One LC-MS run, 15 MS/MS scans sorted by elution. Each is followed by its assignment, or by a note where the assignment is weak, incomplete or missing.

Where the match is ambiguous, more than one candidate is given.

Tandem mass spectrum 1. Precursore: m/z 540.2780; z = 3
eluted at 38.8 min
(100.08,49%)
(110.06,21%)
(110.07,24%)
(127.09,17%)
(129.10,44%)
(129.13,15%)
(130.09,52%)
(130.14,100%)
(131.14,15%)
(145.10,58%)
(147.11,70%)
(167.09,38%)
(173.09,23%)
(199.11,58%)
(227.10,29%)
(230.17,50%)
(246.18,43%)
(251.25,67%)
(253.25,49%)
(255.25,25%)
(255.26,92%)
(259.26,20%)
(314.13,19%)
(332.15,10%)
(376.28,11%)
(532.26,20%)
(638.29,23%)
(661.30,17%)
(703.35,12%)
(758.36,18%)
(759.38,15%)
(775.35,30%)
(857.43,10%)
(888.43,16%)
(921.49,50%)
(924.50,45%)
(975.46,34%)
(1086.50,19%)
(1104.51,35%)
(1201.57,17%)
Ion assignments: imm. H (110.07); y1-H2O (129.10); y1-NH3 (130.09); a2 (145.10); y1 (147.11); b2 (173.09); y2 (246.18)
Peptide: ATPESLH(cam)HVQTDVK
Certainty: 15%
Lower-ranked matches: ATPESLHH(cam)VQTDVK (prob. 15%); ATPE(cam)SLHHVQTDVK (prob. 5%); something unlisted (prob. 65%)

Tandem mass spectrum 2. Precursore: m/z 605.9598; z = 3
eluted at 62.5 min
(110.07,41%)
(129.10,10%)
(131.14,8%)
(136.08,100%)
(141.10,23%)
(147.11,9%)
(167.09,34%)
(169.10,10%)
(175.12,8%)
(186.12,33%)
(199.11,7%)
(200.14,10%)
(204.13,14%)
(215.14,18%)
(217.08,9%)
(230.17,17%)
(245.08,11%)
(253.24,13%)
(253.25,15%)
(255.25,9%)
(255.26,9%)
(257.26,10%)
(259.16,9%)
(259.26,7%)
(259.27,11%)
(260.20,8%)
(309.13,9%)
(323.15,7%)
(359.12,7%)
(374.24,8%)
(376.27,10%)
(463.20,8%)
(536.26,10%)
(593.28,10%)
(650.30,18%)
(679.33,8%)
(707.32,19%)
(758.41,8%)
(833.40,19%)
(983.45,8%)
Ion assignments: no assignments
Peptide: unidentified

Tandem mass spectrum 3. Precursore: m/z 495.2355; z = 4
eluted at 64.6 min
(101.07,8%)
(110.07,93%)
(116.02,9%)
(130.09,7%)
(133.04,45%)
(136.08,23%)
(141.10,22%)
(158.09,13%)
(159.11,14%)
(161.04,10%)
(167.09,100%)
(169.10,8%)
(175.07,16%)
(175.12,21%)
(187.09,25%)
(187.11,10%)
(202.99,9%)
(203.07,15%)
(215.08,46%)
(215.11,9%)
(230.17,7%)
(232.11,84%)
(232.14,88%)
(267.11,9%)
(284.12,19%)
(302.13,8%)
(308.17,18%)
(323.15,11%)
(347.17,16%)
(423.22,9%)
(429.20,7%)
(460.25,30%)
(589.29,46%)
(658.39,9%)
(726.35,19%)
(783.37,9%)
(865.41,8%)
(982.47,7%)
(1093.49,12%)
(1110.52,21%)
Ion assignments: no assignments
Peptide: unidentified

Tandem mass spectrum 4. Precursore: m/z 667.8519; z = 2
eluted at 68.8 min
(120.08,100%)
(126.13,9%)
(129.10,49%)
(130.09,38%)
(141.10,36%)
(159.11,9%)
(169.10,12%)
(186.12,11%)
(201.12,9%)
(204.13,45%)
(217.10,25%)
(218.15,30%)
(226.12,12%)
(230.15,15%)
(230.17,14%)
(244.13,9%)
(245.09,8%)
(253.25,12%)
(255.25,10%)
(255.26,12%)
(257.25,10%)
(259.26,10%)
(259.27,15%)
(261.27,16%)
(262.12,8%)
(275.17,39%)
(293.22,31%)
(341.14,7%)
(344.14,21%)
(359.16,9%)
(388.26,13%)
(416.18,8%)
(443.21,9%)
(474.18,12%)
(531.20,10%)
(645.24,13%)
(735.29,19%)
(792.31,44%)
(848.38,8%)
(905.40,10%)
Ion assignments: no assignments
Peptide: no confident match

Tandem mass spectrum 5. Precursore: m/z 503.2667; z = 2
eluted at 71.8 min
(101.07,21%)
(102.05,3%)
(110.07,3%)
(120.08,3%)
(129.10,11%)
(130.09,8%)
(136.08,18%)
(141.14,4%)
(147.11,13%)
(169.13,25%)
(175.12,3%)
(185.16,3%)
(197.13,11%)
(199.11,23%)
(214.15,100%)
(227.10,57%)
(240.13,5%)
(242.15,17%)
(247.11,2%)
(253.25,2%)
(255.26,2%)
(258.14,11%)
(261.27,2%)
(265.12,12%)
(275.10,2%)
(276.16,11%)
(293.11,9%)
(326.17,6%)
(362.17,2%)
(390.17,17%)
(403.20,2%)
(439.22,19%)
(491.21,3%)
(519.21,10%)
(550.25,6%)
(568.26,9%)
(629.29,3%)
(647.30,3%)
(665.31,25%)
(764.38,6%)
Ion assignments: imm. E (102.05); y1-H2O (129.10); y1-NH3 (130.09); imm. Y (136.08); y1 (147.11); internal-VP-CO (169.13); internal-VP (197.13); internal-PE-CO (199.11); a2 (214.15); internal-PE (227.10); b2 (242.15); y2-H2O (258.14); internal-EY-CO (265.12); internal-EY-H2O (275.10); y2 (276.16); internal-EY (293.11); internal-VPE (326.17); internal-PEY (390.17); y3 (439.22); internal-PEYE (519.21); y4-H2O (550.25); y4 (568.26); y5-H2O (647.30); y5 (665.31); y6 (764.38)
Peptide: (cam)-ALVPEYEK
Certainty: 70%
Lower-ranked matches: something unlisted (prob. 30%)

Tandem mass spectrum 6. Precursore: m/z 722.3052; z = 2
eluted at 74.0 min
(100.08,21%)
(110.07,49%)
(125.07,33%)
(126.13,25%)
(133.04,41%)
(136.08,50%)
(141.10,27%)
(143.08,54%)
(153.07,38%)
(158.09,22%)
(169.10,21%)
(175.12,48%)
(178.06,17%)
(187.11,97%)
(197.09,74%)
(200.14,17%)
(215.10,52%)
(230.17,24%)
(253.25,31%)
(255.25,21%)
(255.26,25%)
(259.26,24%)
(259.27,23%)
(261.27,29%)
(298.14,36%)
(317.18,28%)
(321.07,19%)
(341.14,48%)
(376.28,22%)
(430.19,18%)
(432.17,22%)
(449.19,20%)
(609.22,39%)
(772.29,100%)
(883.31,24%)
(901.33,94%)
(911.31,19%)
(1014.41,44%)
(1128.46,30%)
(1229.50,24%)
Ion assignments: a1 (100.08); imm. C(cam) (133.04); imm. Y (136.08); y1-NH3 (158.09); y1 (175.12); a2 (187.11); b2-H2O (197.09); b2 (215.10); b3-H2O (298.14); internal-C(cam)C(cam) (321.07); b4 (430.19); y3-NH3 (432.17); y3 (449.19); y4 (609.22); y5 (772.29); y6-H2O (883.31); y6 (901.33); y7 (1014.41); y8 (1128.46); y9 (1229.50)
Peptide: (+26)-TSTNLEYC(cam)C(cam)NR
Certainty: 90%
Matched intensity: 60%

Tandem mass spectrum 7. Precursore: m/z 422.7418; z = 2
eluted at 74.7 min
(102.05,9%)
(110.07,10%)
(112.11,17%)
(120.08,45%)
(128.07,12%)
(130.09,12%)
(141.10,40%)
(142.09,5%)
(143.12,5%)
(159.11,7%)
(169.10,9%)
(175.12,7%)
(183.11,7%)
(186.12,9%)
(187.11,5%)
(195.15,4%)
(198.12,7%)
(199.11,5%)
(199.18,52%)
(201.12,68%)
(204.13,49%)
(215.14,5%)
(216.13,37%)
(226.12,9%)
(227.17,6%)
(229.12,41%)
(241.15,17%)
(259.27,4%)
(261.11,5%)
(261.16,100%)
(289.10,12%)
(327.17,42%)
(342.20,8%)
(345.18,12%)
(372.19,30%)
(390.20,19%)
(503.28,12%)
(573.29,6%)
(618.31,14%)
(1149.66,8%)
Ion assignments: imm. E (102.05); y1-NH3 (130.09); a2 (199.18); b2 (227.17); y2 (261.16); b3 (342.20); y3-H2O (372.19); y3 (390.20); y4 (503.28); y5 (618.31)
Peptide: IIDLENK
Certainty: 70%
Lower-ranked matches: something unlisted (prob. 30%)

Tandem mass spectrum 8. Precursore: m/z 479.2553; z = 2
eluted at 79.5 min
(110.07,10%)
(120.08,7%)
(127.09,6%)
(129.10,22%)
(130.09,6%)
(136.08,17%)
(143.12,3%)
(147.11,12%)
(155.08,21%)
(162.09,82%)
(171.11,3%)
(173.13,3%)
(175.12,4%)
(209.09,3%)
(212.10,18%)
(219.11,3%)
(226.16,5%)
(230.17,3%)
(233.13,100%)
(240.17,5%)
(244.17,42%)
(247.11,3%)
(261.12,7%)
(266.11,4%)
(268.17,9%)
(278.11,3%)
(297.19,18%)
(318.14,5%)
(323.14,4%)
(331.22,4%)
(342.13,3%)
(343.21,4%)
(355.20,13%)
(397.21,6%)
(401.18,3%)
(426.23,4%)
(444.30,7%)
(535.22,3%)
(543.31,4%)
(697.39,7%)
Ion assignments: internal-GP-CO (127.09); y1-H2O (129.10); y1-NH3 (130.09); imm. Y (136.08); internal-GL-CO (143.12); y1 (147.11); internal-GP (155.08); internal-GL (171.11); internal-GPG (212.10); y2-H2O (226.16); a2 (233.13); y2 (244.17); b2 (261.12); internal-PGL (268.17); b3 (318.14); y3-H2O (355.20); internal-PGLE (397.21); y5 (543.31); y7 (697.39)
Peptide: (+26)-AYGPGLEPK
Certainty: 90%
Matched intensity: 63%

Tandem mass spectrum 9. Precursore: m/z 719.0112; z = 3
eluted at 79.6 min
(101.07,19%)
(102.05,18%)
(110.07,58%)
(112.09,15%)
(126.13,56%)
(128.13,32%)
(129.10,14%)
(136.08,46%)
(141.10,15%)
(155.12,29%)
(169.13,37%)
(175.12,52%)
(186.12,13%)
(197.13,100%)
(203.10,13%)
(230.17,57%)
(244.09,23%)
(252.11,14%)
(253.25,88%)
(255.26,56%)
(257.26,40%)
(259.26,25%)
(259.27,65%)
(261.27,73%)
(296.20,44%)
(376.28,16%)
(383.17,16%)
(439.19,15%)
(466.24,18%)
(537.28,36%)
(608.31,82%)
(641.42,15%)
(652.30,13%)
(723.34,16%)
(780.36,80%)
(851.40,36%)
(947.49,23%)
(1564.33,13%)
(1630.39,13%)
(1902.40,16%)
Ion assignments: imm. Q (101.07); imm. H (110.07); imm. R-NH3 (112.09); imm. Y (136.08); a2 (169.13); y1 (175.12); b2 (197.13); internal-DQ (244.09); internal-NH (252.11); b3 (296.20); internal-HSVD (439.19); y3 (466.24); y4 (537.28); y5 (608.31); y6 (723.34); y7 (780.36); y8 (851.40); b9 (947.49)
Peptide: (+26)-LGVVNHSVDQNDAGDAAYQR
Certainty: 85%
Lower-ranked matches: something unlisted (prob. 15%)
Matched intensity: 51%

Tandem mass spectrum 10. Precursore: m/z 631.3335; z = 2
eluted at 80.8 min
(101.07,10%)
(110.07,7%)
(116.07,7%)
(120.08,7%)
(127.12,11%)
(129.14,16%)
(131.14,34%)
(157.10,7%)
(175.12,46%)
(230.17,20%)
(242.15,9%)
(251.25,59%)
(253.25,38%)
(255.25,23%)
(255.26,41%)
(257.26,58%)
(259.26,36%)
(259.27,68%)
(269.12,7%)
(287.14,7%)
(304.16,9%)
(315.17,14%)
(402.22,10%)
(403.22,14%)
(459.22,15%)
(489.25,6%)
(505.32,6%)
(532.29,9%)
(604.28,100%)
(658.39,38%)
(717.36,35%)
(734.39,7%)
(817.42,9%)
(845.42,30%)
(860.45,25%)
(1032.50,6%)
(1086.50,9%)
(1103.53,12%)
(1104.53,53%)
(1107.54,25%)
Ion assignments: no assignments
Peptide: unassigned

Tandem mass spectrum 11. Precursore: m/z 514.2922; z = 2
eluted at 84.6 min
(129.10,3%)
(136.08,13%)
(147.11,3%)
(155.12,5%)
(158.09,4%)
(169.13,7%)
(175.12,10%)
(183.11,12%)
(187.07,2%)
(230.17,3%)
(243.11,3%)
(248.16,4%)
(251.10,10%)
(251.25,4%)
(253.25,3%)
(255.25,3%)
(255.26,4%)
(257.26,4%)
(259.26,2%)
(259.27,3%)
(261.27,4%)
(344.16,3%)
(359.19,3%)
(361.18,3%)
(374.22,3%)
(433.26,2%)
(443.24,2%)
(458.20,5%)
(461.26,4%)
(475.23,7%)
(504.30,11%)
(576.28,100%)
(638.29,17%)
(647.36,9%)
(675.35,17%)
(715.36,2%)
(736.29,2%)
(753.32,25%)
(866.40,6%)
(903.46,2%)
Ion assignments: y1-H2O (129.10); y1 (147.11); a2 (155.12); b2 (183.11); y2 (248.16); y3-H2O (359.19); y8-NH3++ (443.24); y6-NH3 (715.36)
Peptide: (+26)-VGLQNIETK
Certainty: 40%
Lower-ranked matches: something unlisted (prob. 60%)

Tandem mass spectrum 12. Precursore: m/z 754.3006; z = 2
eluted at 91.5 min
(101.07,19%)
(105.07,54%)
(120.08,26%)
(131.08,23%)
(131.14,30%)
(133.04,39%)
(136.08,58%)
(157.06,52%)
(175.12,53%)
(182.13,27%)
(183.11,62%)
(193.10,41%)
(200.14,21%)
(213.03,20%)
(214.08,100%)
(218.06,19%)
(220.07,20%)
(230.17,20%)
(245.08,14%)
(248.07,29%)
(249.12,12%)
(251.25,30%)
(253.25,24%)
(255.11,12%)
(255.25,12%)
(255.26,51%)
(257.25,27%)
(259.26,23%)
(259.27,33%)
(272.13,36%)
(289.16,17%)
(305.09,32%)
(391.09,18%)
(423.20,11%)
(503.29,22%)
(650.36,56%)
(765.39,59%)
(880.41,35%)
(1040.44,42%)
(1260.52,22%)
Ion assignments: imm. F (120.08); imm. C(cam) (133.04); imm. Y (136.08); y1 (175.12); a2 (220.07); b2 (248.07); y2-NH3 (272.13); y2 (289.16); b3 (305.09); internal-C(cam)N(deam)D (391.09); y4 (503.29); y5 (650.36); y6 (765.39); y7 (880.41); y8 (1040.44); y10 (1260.52)
Peptide: SC(cam)GYC(cam)N(deam)DFTINR
Certainty: 99%
Matched intensity: 43%

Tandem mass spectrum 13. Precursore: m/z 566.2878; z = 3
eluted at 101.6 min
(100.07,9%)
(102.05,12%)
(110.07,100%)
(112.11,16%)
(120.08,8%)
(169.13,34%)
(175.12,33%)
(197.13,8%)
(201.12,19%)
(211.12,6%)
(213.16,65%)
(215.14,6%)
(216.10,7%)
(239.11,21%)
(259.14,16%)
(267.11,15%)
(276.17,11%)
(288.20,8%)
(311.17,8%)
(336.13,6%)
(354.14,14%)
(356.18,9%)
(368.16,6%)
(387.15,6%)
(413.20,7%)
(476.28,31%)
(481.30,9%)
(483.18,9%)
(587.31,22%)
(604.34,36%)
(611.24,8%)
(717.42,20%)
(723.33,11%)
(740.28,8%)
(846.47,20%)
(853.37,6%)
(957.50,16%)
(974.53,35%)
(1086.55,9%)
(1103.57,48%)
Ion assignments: a1 (100.07); imm. E (102.05); imm. H (110.07); y1 (175.12); internal-LT-H2O (197.13); internal-SL (201.12); internal-TH-CO (211.12); a2 (213.16); internal-LT (215.14); internal-QS (216.10); internal-TH (239.11); y2-NH3 (259.14); internal-HE (267.11); y2 (276.17); internal-DTH-H2O (336.13); internal-DTH (354.14); b3 (356.18); internal-THE (368.16); internal-EQE (387.15); y4 (476.28); internal-DTHE (483.18); y5-NH3 (587.31); y5 (604.34); y6 (717.42); b6 (723.33); y7 (846.47); y8-NH3 (957.50); y8 (974.53); y9-NH3 (1086.55); y9 (1103.57)
Peptide: (+26)-TIDTHEQEIQSLTR
Certainty: 50%
Lower-ranked matches: something unlisted (prob. 50%)

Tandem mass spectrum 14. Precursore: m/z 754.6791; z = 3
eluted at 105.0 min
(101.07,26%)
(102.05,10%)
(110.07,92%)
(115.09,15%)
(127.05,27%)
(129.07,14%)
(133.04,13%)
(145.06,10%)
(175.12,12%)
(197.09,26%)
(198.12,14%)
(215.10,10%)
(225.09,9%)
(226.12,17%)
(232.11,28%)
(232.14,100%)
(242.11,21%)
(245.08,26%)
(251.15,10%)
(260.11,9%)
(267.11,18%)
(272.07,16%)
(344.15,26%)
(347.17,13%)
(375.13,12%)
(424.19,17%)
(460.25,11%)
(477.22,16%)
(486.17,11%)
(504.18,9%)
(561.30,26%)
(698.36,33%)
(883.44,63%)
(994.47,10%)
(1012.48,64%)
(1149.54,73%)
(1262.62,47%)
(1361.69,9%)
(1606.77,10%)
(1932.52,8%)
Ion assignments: imm. Q (101.07); imm. E (102.05); imm. H (110.07); imm. C(cam) (133.04); a1 (145.06); y1 (175.12); internal-PQ-CO (198.12); internal-VD (215.10); internal-PQ (226.12); internal-C(cam)V-CO (232.11); y2 (232.14); a2 (242.11); internal-DE (245.08); internal-LH (251.15); internal-C(cam)V (260.11); internal-HE (267.11); internal-VDE (344.15); y3 (347.17); internal-C(cam)VD (375.13); internal-GQHT (424.19); y4 (460.25); internal-C(cam)VDE (504.18); y5 (561.30); y6 (698.36); y8 (883.44); y9-H2O (994.47); y9 (1012.48); y10 (1149.54); y11 (1262.62); y12 (1361.69)
Peptide: (cam)-DPQC(cam)VDEVLHEGQHTIDGR
Certainty: 35%
Lower-ranked matches: DPQC(cam)VDE(cam)VLHEGQHTIDGR (prob. 15%); DPQC(cam)VD(cam)EVLHEGQHTIDGR (prob. 10%); D(cam)PQC(cam)VDEVLHEGQHTIDGR (prob. 10%); something unlisted (prob. 30%)

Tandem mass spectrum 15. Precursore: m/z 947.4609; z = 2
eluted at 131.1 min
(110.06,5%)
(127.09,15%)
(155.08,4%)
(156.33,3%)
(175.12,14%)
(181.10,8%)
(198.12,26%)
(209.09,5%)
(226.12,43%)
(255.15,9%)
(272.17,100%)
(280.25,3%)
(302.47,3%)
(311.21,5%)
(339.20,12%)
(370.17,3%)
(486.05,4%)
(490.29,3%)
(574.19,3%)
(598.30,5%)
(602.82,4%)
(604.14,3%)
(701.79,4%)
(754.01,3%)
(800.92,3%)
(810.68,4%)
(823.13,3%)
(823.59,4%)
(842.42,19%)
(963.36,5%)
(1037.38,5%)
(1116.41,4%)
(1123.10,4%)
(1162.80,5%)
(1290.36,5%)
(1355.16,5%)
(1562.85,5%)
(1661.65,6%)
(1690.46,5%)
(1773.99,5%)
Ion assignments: a1 (127.09); b1 (155.08); y1 (175.12); a2 (198.12); b2-NH3 (209.09); b2 (226.12); y2-NH3 (255.15); y2 (272.17); a3 (311.21); b3 (339.20); y3-NH3 (370.17); y5 (598.30); y7 (842.42)
Peptide: (+26)-QALLGGGDAQDPFPNDPR
Certainty: 40%
Lower-ranked matches: something unlisted (prob. 60%)

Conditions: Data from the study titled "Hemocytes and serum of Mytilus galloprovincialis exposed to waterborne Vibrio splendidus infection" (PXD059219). Organism of origin: Mytilus galloprovincialis. Conditions of this sample: run type: fraction series; material: hemocytes; tmt mix: 5 control and 5 Vibrio splendidus infected pools; fraction: high pH fraction 1. Proteins were subjected to digestion with trypsin. Data were collected on LTQ Orbitrap Elite.